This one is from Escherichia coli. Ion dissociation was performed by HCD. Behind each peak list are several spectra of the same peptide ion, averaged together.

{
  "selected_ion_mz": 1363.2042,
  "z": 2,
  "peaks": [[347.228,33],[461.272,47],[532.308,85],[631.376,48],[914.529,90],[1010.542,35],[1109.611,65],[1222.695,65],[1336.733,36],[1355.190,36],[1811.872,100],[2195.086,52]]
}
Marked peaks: 347.228: y3 | 461.272: y4 | 532.308: y5 | 631.376: y6 | 914.529: y9 | 1010.542: b9 | 1109.611: b10 | 1222.695: b11 | 1336.733: b12 | 1811.872: b16
Shortlist: {"AMEAPLRQIVLNC[Carbamidomethyl]GEEPSVVANTVK": 0.90}
Elemental formula: C116H197N33O38S2
Share of listed intensity explained: 87%
Bonds covered: 9 of 24
From protein: Chaperonin GroEL (groEL, P0A6F5)